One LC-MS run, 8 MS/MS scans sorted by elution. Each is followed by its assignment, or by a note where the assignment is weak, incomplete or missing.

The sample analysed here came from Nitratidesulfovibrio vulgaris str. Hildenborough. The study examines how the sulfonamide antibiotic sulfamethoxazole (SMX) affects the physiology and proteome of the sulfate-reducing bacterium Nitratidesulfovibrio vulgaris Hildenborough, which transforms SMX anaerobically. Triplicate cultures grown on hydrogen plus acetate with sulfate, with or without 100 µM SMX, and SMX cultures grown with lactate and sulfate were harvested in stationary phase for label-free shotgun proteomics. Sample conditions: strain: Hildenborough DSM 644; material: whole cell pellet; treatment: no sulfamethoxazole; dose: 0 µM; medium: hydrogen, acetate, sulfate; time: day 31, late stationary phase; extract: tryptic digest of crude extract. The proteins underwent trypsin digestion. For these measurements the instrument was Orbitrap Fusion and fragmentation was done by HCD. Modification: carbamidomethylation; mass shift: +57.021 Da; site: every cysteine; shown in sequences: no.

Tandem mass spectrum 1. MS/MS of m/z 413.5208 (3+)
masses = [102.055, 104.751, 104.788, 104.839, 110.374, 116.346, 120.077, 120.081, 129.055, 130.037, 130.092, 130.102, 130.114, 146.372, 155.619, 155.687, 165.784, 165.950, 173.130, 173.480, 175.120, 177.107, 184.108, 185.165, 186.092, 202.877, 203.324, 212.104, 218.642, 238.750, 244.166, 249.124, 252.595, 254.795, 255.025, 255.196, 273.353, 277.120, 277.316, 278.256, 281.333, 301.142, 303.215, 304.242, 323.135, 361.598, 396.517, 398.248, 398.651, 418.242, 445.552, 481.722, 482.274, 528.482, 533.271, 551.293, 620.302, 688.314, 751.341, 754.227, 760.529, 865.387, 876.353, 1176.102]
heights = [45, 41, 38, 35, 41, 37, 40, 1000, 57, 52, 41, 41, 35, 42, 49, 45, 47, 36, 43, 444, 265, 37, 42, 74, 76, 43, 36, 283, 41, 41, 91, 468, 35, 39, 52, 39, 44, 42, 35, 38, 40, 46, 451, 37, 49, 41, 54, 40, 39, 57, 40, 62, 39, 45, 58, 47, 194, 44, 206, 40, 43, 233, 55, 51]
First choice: FEPNMSDDKR
Reliability: very strong
Calculated mass: 1237.5397 Da | Explained intensity: 56% | Protein's organism: Nitratidesulfovibrio vulgaris | Measured neutral mass: 1237.541 Da
Fragment matches: 120.08 [Imm-F], 249.12 [a2+], 303.22 [y2+], 212.10 [internal PN], 175.12 [y1+], 865.39 [y7+], 751.34 [y6+], 620.30 [y5+], 481.72 [y8++], 533.27 [y4+], 418.24 [y3+], 102.06 [Imm-E], 277.12 [b2+], 184.11 [internal PN-CO]

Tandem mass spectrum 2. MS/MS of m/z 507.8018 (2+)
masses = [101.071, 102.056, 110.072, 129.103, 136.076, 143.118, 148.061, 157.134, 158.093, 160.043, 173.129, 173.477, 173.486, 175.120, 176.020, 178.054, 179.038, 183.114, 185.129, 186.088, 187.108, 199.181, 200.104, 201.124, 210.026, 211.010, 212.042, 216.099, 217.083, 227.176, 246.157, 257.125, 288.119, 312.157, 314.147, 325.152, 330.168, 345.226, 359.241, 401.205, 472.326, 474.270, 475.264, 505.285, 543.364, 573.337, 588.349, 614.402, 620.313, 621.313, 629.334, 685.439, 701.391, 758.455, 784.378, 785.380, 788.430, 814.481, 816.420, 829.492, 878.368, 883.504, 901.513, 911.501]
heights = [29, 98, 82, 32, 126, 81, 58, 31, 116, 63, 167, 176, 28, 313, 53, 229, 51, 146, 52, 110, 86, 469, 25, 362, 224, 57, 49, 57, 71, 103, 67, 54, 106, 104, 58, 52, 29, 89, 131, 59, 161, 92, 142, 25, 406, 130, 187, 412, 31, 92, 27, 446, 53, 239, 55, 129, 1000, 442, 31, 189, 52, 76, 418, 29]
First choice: LSEAAAIIAR
Reliability: very strong
Calculated mass: 1013.5869 Da | Explained intensity: 52% | Protein's organism: Nitratidesulfovibrio vulgaris | Measured neutral mass: 1013.589 Da
Fragment matches: 199.18 [internal II-CO], 685.44 [y7+], 814.48 [y8+], 901.51 [y9+], 614.40 [y6+], 543.36 [y5+], 201.12 [b2+], 175.12 [y1+], 173.13 [a2+], 472.33 [y4+], 183.11 [b2-H2O+], 359.24 [y3+], 158.09 [y1-NH3+], 288.12 [internal SEA], 312.16 [b3-H2O+], 227.18 [internal II], 102.06 [Imm-E], 883.50 [y9-H2O+], 217.08 [internal SE], 246.16 [y2+], 401.21 [b4+], 185.13 [internal AI], 157.13 [internal AI-CO], 330.17 [b3+]

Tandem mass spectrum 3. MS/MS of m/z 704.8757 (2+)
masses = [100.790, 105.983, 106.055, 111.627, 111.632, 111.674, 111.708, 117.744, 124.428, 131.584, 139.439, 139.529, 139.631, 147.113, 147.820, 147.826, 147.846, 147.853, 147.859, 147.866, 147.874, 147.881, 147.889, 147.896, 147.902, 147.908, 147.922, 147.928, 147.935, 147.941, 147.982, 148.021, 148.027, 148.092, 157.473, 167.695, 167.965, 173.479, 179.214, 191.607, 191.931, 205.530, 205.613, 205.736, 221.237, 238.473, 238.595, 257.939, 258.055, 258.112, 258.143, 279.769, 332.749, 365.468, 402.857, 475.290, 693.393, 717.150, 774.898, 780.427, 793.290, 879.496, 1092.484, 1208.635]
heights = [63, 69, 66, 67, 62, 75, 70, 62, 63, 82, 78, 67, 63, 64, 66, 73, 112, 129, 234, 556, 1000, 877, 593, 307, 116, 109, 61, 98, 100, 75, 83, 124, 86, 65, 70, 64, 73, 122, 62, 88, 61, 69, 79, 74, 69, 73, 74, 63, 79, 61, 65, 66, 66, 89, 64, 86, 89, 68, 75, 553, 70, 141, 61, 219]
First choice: LSGGSQVSFASLQK
Reliability: strong
Calculated mass: 1407.7358 Da | Explained intensity: 14% | Protein's organism: Nitratidesulfovibrio vulgaris | Measured neutral mass: 1407.737 Da
Fragment matches: 780.43 [y7+], 1208.64 [y12+], 879.50 [y8+], 693.39 [y6+], 475.29 [y4+], 258.14 [b3+], 147.11 [y1+]

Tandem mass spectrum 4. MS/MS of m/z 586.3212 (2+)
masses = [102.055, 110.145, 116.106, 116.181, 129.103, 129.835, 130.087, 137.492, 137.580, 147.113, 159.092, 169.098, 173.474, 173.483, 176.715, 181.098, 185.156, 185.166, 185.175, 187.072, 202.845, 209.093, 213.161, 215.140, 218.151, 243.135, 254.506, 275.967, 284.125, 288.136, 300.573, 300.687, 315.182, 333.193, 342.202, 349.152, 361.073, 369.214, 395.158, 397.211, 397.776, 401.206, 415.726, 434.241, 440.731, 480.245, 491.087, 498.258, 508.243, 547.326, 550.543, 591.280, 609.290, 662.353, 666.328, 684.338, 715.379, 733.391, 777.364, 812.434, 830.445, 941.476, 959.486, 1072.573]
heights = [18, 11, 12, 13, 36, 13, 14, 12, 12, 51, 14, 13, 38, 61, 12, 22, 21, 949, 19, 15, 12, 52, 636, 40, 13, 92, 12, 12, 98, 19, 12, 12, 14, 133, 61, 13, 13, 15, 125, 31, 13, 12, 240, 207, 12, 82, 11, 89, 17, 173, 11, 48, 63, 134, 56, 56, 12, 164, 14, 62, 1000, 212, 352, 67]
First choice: VLEPADLTWK
Reliability: very strong
Calculated mass: 1170.6285 Da | Explained intensity: 87% | Protein's organism: Nitratidesulfovibrio vulgaris | Measured neutral mass: 1170.628 Da
Fragment matches: 830.45 [y7+], 185.17 [a2+], 213.16 [b2+], 959.49 [y8+], 415.73 [y7++], 941.48 [y8-H2O+], 434.24 [y3+], 547.33 [y4+], 733.39 [y6+], 662.35 [y5+], 333.19 [y2+], 284.13 [internal PAD], 243.14 [internal LE], 498.26 [internal PADLT], 480.25 [y8++], 1072.57 [y9+], 812.43 [y7-H2O+], 342.20 [b3+], 684.34 [internal PADLTW], 147.11 [y1+], 215.14 [internal LT], 129.10 [y1-H2O+], 397.21 [internal PADL], 288.14 [internal TW], 102.06 [Imm-E], 187.07 [internal AD], 315.18 [y2-H2O+], 159.09 [Imm-W], 130.09 [y1-NH3+], 169.10 [internal PA], 401.21 [internal ADLT], 715.38 [y6-H2O+]

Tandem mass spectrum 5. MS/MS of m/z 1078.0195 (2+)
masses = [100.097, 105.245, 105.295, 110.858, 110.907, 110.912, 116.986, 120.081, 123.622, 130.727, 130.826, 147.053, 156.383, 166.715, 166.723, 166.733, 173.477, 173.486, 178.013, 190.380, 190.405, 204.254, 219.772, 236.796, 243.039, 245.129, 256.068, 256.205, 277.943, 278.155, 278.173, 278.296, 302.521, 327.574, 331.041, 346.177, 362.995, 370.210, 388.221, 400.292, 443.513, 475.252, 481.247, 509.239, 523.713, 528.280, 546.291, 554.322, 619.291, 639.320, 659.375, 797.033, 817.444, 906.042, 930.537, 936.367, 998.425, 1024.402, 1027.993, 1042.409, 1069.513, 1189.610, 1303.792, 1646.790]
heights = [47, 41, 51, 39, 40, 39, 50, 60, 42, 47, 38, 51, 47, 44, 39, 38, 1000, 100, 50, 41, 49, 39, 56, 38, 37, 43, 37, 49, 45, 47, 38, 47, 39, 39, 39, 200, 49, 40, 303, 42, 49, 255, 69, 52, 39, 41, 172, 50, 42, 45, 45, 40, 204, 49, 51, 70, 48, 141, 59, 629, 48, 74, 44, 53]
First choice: TPFYGASGGQSGDIGTIASPSGK
Reliability: strong
Calculated mass: 2154.0229 Da | Explained intensity: 31% | Protein's organism: Nitratidesulfovibrio vulgaris | Measured neutral mass: 2154.024 Da
Fragment matches: 388.22 [y4+], 475.25 [y5+], 817.44 [y9+], 346.18 [b3+], 546.29 [y6+], 1189.61 [y13+], 481.25 [a4+], 120.08 [Imm-F], 1646.79 [y19+], 509.24 [b4+], 930.54 [y10+], 1069.51 [precursor-NH3++], 659.38 [y7+], 619.29 [b6-H2O+], 528.28 [y6-H2O+], 370.21 [y4-H2O+]

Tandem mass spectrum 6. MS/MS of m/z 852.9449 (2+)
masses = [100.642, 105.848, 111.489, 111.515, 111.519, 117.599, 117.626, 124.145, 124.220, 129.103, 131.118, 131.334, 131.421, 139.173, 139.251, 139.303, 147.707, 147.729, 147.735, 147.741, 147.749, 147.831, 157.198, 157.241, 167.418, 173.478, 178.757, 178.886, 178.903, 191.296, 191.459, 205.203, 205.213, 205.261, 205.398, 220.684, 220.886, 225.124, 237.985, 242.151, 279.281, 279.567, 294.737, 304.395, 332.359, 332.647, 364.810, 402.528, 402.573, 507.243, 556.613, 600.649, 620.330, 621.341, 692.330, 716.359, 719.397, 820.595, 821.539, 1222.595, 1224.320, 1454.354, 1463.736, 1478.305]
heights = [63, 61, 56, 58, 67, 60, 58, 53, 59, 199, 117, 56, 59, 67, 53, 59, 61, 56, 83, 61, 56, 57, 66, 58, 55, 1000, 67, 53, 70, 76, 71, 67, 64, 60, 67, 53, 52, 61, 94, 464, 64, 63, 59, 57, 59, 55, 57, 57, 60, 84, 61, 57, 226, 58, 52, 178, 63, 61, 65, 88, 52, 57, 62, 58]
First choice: LQLQTSEWVLSADSK
Reliability: strong
Calculated mass: 1703.8730 Da | Explained intensity: 22% | Protein's organism: Nitratidesulfovibrio vulgaris | Measured neutral mass: 1703.875 Da
Fragment matches: 242.15 [b2+], 620.33 [y6+], 129.10 [y1-H2O+], 1222.60 [y11+], 507.24 [y5+], 719.40 [y7+], 1463.74 [y13+], 225.12 [b2-NH3+]

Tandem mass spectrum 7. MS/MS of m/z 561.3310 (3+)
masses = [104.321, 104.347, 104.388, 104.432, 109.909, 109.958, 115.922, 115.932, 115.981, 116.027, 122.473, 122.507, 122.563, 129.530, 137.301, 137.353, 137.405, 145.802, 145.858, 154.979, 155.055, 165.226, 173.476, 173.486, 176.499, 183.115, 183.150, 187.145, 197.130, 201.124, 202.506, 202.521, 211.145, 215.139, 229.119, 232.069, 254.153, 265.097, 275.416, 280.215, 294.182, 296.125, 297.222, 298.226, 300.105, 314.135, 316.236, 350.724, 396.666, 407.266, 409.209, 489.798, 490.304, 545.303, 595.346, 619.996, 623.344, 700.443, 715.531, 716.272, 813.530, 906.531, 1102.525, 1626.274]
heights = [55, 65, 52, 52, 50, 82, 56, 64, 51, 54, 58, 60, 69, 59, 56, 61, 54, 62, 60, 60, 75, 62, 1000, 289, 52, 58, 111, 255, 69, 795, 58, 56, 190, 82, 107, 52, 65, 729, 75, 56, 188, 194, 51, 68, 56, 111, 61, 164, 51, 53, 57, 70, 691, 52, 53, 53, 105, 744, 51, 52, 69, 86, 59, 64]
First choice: DLPDTITLLPLPVFK
Reliability: strong
Calculated mass: 1680.9702 Da | Explained intensity: 37% | Protein's organism: Nitratidesulfovibrio vulgaris | Measured neutral mass: 1680.971 Da
Fragment matches: 201.12 [a2+], 700.44 [y6+], 490.30 [y4+], 296.13 [internal PDT-H2O], 294.18 [y2+], 350.72 [y6++], 314.14 [internal PDT], 229.12 [b2+], 813.53 [y7+], 197.13 [y3++], 407.27 [y7++]

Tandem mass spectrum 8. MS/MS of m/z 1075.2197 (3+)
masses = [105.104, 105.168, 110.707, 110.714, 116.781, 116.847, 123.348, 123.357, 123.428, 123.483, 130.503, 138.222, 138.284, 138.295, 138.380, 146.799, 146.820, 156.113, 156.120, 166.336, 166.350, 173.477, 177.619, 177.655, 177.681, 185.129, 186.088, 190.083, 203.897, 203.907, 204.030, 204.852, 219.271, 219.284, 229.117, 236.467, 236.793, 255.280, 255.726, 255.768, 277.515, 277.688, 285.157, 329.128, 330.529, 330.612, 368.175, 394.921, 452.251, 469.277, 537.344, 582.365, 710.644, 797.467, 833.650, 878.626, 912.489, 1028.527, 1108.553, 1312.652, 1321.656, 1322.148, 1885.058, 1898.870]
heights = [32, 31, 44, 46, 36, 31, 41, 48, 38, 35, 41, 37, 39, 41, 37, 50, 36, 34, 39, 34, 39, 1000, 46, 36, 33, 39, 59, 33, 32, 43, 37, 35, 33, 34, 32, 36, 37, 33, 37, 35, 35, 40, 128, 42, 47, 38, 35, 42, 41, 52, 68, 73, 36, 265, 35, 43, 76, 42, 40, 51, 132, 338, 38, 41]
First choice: LAVGQLPACVEASNGAILFGDLDDPNSPVRK
Reliability: weak
Measured neutral mass: 3222.637 Da
Fragment matches: 1322.15 [y25++ isotope], 797.47 [y7+], 1321.66 [y25++], 912.49 [y8+], 582.37 [b6+], 469.28 [b5+], 1312.65 [y12+], 452.25 [b5-NH3+], 185.13 [b2+]